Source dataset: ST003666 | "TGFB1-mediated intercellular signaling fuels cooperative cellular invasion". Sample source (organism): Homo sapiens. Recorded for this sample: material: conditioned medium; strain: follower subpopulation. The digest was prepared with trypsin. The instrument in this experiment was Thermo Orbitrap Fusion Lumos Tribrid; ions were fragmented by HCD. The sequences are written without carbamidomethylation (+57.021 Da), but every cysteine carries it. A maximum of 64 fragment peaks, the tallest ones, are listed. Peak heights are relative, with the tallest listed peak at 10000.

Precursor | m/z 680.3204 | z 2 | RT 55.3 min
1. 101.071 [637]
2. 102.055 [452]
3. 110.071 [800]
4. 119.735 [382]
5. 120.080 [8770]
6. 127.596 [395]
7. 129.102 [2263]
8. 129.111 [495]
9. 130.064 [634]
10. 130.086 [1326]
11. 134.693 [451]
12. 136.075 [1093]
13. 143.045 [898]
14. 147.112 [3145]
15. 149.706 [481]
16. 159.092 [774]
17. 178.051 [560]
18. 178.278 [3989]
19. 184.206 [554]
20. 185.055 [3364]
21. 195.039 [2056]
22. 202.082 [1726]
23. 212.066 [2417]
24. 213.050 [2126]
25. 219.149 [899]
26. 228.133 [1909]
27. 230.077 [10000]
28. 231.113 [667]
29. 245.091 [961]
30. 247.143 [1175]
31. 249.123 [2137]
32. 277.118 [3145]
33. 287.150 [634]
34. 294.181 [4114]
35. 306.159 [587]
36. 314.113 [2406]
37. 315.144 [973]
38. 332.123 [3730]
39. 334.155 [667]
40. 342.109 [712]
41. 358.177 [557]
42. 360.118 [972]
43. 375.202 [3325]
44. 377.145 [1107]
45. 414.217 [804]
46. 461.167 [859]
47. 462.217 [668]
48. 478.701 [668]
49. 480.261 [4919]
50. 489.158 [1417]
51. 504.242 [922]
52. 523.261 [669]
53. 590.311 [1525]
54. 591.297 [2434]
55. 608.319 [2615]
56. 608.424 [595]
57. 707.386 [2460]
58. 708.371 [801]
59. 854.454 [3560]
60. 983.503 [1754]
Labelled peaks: {"immonium Q": 101.071, "immonium E": 102.055, "immonium F": 120.080, "y1-H2O": 129.102, "y1-NH3": 130.086, "y1": 147.112, "immonium W": 159.092, "a2": 202.082, "b2-H2O": 212.066, "b2-NH3": 213.050, "internal-FV-CO": 219.149, "internal-VQ": 228.133, "b2": 230.077, "internal-FV": 247.143, "internal-FE-CO": 249.123, "internal-FE": 277.118, "internal-QW-CO": 287.150, "y2": 294.181, "internal-WF-CO": 306.159, "internal-QW": 315.144, "internal-WF": 334.155, "b3-NH3": 360.118, "internal-FVQ": 375.202, "b3": 377.145, "y3": 480.261, "b4-NH3": 489.158, "internal-EFVQ": 504.242, "y4-H2O": 590.311, "y4-NH3": 591.297, "y4": 608.319, "y5": 707.386, "y6": 854.454, "y7": 983.503}
Likeliest peptide: DNFEFVQWFK
Confidence: 0.99
Mods: none
Chemical formula: C67H86N14O17
Calculated mass: 1358.6295 Da
Intensity explained: 72%
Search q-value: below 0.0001
Taxon: Homo sapiens